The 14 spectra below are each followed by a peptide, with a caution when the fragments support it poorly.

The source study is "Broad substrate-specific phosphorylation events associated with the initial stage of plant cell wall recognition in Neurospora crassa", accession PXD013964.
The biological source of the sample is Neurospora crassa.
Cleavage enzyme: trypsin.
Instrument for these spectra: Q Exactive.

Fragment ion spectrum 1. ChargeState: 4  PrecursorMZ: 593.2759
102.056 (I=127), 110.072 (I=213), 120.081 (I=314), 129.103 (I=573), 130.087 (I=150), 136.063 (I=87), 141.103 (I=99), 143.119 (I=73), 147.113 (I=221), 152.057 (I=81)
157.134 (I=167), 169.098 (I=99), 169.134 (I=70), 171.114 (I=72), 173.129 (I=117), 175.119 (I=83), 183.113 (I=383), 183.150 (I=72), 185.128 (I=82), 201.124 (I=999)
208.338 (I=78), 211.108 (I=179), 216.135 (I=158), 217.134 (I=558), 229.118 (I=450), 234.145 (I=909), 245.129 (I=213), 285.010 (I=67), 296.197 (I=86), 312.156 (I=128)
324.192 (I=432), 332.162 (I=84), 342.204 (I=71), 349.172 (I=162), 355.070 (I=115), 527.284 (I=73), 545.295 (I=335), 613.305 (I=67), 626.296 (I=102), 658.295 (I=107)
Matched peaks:
147.113	y1 +K
234.145	y2 +S
349.172	y3 +D
545.295	y5 +PV
229.118	b2 +EV
342.204	b3 +L
129.103	y1-H2O
130.087	y1-NH3
216.135	y2-H2O
527.284	y5-H2O
211.108	b2-H2O
324.192	b3-H2O
102.056	a1
201.124	a2
141.103	int. AP-CO
157.134	int. LA-CO
169.098	int. AP
185.128	int. LA
217.134	int. PF-CO
245.129	int. PF
312.156	int. PVD
332.162	int. PFS
110.072	imm H
120.081	imm F
Best candidate: EVLAPFSM(ox)SHTNGRTT(ph)PVDSK 0.40; else EVLAPFS(ph)M(ox)SHTNGRTTPVDSK 0.20; else EVLAPFSM(ox)S(ph)HTNGRTTPVDSK 0.15; else EVLAPFSM(ox)SHTNGRT(ph)TPVDSK 0.10

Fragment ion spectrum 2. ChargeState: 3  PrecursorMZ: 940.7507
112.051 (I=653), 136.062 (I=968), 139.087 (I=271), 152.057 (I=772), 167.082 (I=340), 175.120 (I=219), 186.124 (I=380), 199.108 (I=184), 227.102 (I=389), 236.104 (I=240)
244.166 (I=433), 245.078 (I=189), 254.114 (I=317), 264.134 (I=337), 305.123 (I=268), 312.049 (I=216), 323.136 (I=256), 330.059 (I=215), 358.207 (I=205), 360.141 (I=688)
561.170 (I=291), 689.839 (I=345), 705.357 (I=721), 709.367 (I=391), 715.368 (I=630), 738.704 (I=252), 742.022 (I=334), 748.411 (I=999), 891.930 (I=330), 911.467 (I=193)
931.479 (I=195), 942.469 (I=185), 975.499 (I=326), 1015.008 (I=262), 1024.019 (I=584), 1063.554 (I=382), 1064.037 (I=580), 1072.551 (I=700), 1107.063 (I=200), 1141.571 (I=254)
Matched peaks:
175.120	y1 +R
748.411	y8
911.467	y20^2
975.499	y22^2 +AG
1024.019	y23^2 +P
1072.551	y24^2 +P
1015.008	y23-H2O^2
1063.554	y24-H2O^2
1064.037	y24-NH3^2
1107.063	y25-H3PO4^2
Best candidate: ASS(ph)PSS(ph)PPAGGSTGVSSARPSSPPPPGGAR 0.35; else AS(ph)SPSS(ph)PPAGGSTGVSSARPSSPPPPGGAR 0.10; else ASSPS(ph)S(ph)PPAGGSTGVSSARPSSPPPPGGAR 0.05

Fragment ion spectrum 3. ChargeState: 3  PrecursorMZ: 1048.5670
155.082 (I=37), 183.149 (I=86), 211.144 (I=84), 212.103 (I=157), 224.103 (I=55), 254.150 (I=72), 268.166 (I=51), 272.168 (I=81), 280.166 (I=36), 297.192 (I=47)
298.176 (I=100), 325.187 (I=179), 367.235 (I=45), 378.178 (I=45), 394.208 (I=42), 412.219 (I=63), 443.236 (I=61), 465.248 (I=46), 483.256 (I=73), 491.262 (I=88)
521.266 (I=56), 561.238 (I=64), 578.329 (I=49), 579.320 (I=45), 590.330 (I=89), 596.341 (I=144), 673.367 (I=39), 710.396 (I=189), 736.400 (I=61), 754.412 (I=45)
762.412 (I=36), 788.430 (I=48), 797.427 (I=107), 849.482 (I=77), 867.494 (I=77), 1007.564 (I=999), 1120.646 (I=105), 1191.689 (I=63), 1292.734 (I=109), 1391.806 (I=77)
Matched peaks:
443.236	y4
710.396	y7 +PAV
797.427	y8 +S
1007.564	y10 +PL
1120.646	y11 +I
1191.689	y12 +A
1292.734	y13 +T
1391.806	y14 +V
483.256	b5
596.341	b6 +I
754.412	b8 +SA
867.494	b9 +L
254.150	b3-H2O
465.248	b5-H2O
578.329	b6-H2O
579.320	b6-NH3
736.400	b8-H2O
849.482	b9-H2O
155.082	int. PG
183.149	int. LP-CO
211.144	int. LP
212.103	int. PN
268.166	int. PGI
280.166	int. PLS-H2O
298.176	int. PLS
325.187	int. PNI
367.235	int. PGIV
412.219	int. PNIS
Best candidate: VATPNISALPLS(ph)PGSPGIVTAIPLSPAVGNPR 0.45; else VATPNISALPLSPGS(ph)PGIVTAIPLSPAVGNPR 0.45

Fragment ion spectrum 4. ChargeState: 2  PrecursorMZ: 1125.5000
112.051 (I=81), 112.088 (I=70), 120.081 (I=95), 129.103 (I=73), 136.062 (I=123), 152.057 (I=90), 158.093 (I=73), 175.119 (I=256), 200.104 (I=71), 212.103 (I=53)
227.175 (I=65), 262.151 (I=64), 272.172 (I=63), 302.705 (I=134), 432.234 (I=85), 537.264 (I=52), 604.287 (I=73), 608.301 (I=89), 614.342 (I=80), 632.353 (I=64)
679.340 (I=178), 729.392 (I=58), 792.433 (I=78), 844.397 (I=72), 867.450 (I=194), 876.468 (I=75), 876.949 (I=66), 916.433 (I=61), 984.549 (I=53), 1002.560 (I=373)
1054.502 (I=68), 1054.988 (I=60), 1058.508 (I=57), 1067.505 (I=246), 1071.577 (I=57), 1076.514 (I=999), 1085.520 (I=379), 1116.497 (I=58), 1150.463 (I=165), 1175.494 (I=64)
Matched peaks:
175.119	y1 +R
262.151	y2 +S
537.264	y5 +STS
608.301	y6 +A
679.340	y7 +A
792.433	y8 +L
1002.560	y10 +PL
916.433	y16^2
158.093	y1-NH3
984.549	y10-H2O
1071.577	y11-H3PO4
614.342	y12-H3PO4^2
729.392	y14-H3PO4^2
867.450	y16-H3PO4^2
1150.463	b10-H3PO4
1076.514	precursor-H3PO4^2
1116.497	precursor-H2O^2
227.175	int. LL
112.088	imm R-NH3
120.081	imm F
Best candidate: (ac)-SSSDFETERS(ph)PLLAASTSSR 0.99

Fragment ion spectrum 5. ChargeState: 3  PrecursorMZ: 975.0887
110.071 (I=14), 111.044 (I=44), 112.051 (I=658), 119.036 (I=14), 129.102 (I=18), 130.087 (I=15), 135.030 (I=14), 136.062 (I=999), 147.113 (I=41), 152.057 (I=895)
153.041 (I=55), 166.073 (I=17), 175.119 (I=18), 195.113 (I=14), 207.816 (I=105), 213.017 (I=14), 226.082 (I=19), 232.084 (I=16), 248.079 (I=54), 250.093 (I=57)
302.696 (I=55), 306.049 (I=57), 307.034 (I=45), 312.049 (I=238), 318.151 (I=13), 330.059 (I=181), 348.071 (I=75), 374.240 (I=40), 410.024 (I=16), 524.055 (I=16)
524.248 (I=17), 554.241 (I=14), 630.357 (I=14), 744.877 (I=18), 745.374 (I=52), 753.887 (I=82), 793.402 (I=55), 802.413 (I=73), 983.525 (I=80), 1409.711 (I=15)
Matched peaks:
147.113	y1 +K
374.240	y4 +GGI
630.357	y6 +QQ
983.525	y9 +PQQ
1409.711	y13
753.887	y14^2 +P
802.413	y15^2 +P
129.102	y1-H2O
130.087	y1-NH3
744.877	y14-H2O^2
745.374	y14-NH3^2
793.402	y15-H2O^2
554.241	b5-H3PO4
110.071	imm H
Best candidate: T(ph)MTHTATSNT(ph)NPPPSNQPQQQQGGIK 0.15; else TMTHT(ph)ATSNT(ph)NPPPSNQPQQQQGGIK 0.10; else TMT(ph)HTATSNT(ph)NPPPSNQPQQQQGGIK 0.10; else TMTHTATS(ph)NT(ph)NPPPSNQPQQQQGGIK 0.05

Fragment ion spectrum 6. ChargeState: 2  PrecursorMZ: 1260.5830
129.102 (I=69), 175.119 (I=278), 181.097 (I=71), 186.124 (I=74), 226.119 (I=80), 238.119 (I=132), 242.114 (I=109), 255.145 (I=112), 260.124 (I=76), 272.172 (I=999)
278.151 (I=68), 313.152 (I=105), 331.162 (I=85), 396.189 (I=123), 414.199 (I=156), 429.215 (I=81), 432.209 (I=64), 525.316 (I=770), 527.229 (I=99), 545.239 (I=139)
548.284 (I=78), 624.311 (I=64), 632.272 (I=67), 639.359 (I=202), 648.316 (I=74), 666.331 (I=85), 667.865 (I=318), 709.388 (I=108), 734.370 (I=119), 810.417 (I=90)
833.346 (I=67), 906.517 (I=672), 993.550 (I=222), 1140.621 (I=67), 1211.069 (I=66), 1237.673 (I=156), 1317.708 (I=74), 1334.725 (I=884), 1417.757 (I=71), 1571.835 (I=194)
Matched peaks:
175.119	y1 +R
272.172	y2 +P
525.316	y5 +PGV
639.359	y6 +N
906.517	y9 +PGL
993.550	y10 +S
1140.621	y11 +F
1237.673	y12 +P
1334.725	y13 +P
667.865	y13^2
260.124	b3 +TSA
331.162	b4 +A
432.209	b5 +T
255.145	y2-NH3
1317.708	y13-NH3
1417.757	y14-H3PO4
709.388	y14-H3PO4^2
1571.835	y16-H3PO4
242.114	b3-H2O
313.152	b4-H2O
414.199	b5-H2O
545.239	b6-H2O
632.272	b7-H2O
833.346	b9-H2O
429.215	int. PPFS
Best candidate: TSAATMSSNPGT(ph)PPFSPGLNPGVPR 0.95

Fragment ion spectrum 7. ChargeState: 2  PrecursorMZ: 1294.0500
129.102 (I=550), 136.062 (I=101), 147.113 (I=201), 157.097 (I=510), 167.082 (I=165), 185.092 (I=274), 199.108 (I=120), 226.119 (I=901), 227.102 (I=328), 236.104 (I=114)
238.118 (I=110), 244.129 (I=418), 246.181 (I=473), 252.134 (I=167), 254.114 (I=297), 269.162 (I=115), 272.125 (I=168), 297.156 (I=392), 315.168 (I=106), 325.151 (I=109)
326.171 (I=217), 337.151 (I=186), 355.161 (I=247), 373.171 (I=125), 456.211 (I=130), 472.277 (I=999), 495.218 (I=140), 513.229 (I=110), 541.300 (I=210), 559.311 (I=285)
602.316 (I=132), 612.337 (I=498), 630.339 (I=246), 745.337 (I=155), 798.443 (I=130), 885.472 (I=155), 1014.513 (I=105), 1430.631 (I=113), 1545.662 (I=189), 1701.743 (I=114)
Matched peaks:
147.113	y1 +K
246.181	y2 +V
472.277	y4 +PE
157.097	b2 +GV
244.129	b3 +S
315.168	b4 +A
541.300	y5-H3PO4
612.337	y6-H3PO4
798.443	y8-H3PO4
885.472	y9-H3PO4
1014.513	y10-H3PO4
1430.631	y14-H3PO4
1545.662	y15-H3PO4
1701.743	y17-H3PO4
226.119	b3-H2O
297.156	b4-H2O
129.102	a2
167.082	int. PS-H2O
185.092	int. PS
199.108	int. PE-CO
227.102	int. PE
254.114	int. PSS-H2O
272.125	int. PSS
326.171	int. PEV
373.171	int. PSST
Best candidate: GVSAPSSTTGVDADDDESSVAS(ph)PEVK 0.70; else GVSAPSSTTGVDADDDESS(ph)VASPEVK 0.25

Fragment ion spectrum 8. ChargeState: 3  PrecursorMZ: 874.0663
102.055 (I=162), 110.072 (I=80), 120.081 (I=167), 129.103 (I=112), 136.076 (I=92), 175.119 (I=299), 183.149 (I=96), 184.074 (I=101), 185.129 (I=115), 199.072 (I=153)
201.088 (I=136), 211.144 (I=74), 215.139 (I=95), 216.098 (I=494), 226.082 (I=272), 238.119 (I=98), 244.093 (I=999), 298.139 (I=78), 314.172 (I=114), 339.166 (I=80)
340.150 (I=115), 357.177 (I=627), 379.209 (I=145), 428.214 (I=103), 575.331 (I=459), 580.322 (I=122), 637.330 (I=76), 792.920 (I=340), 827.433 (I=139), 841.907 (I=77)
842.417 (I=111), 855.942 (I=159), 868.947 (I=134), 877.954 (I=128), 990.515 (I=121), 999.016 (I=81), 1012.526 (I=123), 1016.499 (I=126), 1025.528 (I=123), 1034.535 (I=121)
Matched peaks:
175.119	y1 +R
379.209	y3 +GF
575.331	y5 +PV
841.907	y15^2
244.093	b2 +NE
357.177	b3 +L
428.214	b4 +A
1016.499	y10-H3PO4
637.330	y12-H3PO4^2
792.920	y15-H3PO4^2
226.082	b2-H2O
339.166	b3-H2O
340.150	b3-NH3
216.098	a2
185.129	int. LA
201.088	int. AE
215.139	int. LT
314.172	int. ELA
102.055	imm E
120.081	imm F
Best candidate: NELAELTS(ph)PTLTRPGSMS(ph)PVGFR 0.70; else NELAELTS(ph)PTLTRPGS(ph)MSPVGFR 0.15; else NELAELT(ph)SPTLTRPGSMS(ph)PVGFR 0.05

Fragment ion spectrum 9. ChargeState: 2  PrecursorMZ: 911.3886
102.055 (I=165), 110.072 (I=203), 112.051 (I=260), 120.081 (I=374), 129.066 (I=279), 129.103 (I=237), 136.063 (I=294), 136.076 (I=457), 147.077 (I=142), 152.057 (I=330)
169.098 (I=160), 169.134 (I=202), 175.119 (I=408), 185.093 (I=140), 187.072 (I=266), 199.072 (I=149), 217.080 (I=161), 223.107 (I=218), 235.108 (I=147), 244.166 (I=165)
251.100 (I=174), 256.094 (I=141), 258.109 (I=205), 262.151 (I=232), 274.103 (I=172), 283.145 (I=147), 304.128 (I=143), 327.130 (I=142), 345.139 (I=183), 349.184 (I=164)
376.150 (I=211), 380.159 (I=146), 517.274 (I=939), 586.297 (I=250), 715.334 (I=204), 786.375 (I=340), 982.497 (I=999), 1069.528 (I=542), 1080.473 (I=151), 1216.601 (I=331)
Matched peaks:
175.119	y1 +R
262.151	y2 +S
349.184	y3 +S
517.274	y5 +PA
1080.473	y10
129.066	b2 +AG
258.109	b3 +E
345.139	b4 +S
586.297	y6-H3PO4
715.334	y7-H3PO4
786.375	y8-H3PO4
982.497	y10-H3PO4
1069.528	y11-H3PO4
1216.601	y12-H3PO4
327.130	b4-H2O
169.098	int. PA
185.093	int. SP
187.072	int. GE
199.072	int. ES-H2O
217.080	int. ES
235.108	int. FS
256.094	int. GES-H2O
274.103	int. GES
102.055	imm E
120.081	imm F
136.076	imm Y
Best candidate: AGESYFSPVAES(ph)PASSR 0.99

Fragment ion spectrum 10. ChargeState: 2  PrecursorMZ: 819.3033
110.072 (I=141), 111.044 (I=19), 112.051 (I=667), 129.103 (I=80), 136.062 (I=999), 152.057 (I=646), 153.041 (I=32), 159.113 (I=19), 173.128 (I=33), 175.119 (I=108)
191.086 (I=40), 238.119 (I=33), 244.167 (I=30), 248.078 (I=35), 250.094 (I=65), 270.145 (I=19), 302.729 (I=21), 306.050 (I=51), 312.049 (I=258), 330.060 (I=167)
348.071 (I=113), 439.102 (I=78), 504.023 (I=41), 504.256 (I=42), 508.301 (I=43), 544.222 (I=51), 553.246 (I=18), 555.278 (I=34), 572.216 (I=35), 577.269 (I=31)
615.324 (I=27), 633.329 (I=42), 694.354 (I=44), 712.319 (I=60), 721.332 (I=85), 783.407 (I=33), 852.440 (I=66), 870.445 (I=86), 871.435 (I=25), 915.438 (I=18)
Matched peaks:
175.119	y1 +R
633.329	y7
572.216	b5
615.324	y7-H2O
553.246	y11-H3PO4^2
191.086	a2
544.222	a5
110.072	imm H
Best candidate: SMSEHS(ph)S(ph)VSGGGLSR 0.70

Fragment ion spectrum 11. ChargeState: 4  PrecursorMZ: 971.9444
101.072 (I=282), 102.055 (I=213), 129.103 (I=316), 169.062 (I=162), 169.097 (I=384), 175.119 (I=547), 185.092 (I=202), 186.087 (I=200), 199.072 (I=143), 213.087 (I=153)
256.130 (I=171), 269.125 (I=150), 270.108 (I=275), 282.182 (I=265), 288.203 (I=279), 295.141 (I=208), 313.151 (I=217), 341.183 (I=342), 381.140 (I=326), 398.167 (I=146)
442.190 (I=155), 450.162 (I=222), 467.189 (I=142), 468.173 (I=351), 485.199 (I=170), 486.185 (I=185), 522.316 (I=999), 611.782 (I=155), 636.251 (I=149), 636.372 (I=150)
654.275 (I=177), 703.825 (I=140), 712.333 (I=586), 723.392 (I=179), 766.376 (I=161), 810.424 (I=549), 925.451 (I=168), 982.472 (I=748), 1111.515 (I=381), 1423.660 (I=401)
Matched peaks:
175.119	y1 +R
288.203	y2 +I
522.316	y4 +PH
723.392	y6 +SN
810.424	y7 +S
925.451	y8 +D
982.472	y9 +G
1111.515	y10 +E
1423.660	y13 +PSQ
712.333	y13^2
186.087	b2 +QG
611.782	y11-NH3^2
703.825	y13-NH3^2
169.062	b2-NH3
269.125	b3-H2O
270.108	b3-NH3
398.167	b4-H2O
485.199	b5-H2O
486.185	b5-NH3
654.275	b7-NH3
766.376	b8-H2O
101.072	a1
169.097	int. PA
185.092	int. SP
213.087	int. PD
256.130	int. SPA
282.182	int. PAL
295.141	int. PSQ-H2O
313.151	int. PSQ
341.183	int. PDK
102.055	imm E
Best candidate: QGTESPALATSST(ph)PDKPASLAAGNEPSQEGDSSNPHIR 0.35; else QGTESPALATSSTPDKPAS(ph)LAAGNEPSQEGDSSNPHIR 0.20; else QGTESPALATSS(ph)TPDKPASLAAGNEPSQEGDSSNPHIR 0.15; else QGTESPALATS(ph)STPDKPASLAAGNEPSQEGDSSNPHIR 0.15

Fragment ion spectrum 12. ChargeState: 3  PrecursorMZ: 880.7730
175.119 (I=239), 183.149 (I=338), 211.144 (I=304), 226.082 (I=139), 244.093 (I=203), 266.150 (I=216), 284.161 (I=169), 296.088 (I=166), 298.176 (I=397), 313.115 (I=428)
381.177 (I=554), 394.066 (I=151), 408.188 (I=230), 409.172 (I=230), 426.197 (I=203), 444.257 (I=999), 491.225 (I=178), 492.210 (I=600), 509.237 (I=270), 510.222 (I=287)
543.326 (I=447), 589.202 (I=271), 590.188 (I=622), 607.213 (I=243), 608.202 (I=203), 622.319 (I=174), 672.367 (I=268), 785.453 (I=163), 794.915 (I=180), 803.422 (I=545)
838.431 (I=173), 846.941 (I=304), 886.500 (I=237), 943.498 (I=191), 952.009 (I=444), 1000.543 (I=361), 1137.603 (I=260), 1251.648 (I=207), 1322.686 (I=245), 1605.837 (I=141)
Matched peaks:
175.119	y1 +R
444.257	y4 +PAT
543.326	y5 +V
672.367	y6 +E
785.453	y7 +I
886.500	y8 +T
1000.543	y9 +N
1137.603	y10 +H
1251.648	y11 +N
1322.686	y12 +A
1605.837	y15 +PSV
803.422	y15^2
846.941	y16^2 +S
952.009	y18^2 +PL
244.093	b2 +QD
794.915	y15-NH3^2
838.431	y16-NH3^2
943.498	y18-NH3^2
226.082	b2-H2O
313.115	b3-H3PO4
394.066	b3-NH3
426.197	b4-H3PO4
607.213	b5-H2O
608.202	b5-NH3
183.149	int. IP-CO
211.144	int. IP
266.150	int. PSV-H2O
284.161	int. PSV
298.176	int. PLS
Best candidate: QDS(ph)LTIPLSPSVANHNTIEVPATR 0.90; else QDSLT(ph)IPLSPSVANHNTIEVPATR 0.10

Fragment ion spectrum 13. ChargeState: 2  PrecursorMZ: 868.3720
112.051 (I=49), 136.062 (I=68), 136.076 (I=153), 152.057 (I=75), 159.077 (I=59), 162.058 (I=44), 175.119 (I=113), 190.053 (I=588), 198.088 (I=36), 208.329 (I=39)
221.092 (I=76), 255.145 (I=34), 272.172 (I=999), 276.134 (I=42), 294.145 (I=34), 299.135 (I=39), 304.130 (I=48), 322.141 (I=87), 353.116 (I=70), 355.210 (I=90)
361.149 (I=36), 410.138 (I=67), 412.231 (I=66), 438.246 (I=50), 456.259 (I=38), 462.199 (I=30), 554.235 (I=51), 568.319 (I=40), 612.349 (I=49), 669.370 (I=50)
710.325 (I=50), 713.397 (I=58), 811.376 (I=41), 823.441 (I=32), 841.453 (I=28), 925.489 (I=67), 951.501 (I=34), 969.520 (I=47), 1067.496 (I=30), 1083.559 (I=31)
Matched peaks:
175.119	y1 +R
272.172	y2 +P
554.235	y4 +TT(ph)
710.325	y6 +GV
811.376	y7 +T
1067.496	y10 +GAQ
190.053	b1 +(ac)-M(ox)
353.116	b2 +Y
410.138	b3 +G
255.145	y2-NH3
355.210	y3-H3PO4
456.259	y4-H3PO4
612.349	y6-H3PO4
713.397	y7-H3PO4
841.453	y8-H3PO4
969.520	y10-H3PO4
162.058	a1
159.077	int. GT
221.092	int. YG
304.130	int. YGT-H2O
322.141	int. YGT
136.076	imm Y
Best candidate: (ac)-M(ox)YGTGTGAQTGVTT(ph)PR 0.98

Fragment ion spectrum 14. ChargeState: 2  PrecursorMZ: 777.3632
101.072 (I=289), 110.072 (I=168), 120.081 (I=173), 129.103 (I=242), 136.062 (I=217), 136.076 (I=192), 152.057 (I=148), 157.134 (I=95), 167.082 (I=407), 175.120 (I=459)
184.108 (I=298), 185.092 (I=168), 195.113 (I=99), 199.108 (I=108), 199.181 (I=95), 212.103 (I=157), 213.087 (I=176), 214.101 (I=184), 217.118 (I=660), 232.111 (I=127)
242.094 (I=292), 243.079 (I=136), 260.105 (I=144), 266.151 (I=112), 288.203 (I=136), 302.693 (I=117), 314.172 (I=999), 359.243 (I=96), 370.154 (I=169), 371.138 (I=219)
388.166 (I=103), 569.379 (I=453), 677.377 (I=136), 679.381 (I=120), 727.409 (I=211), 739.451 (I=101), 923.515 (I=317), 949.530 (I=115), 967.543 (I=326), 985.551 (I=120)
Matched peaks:
175.120	y1 +R
288.203	y2 +I
359.243	y3 +A
569.379	y5 +PL
260.105	b2 +QM
388.166	b3 +Q
739.451	y7-H3PO4
967.543	y9-H3PO4
242.094	b2-H2O
243.079	b2-NH3
370.154	b3-H2O
371.138	b3-NH3
101.072	a1
232.111	a2
Best candidate: QMQTPMTS(ph)PLAIR 0.50; else QMQT(ph)PMTSPLAIR 0.35; else QMQTPMT(ph)SPLAIR 0.15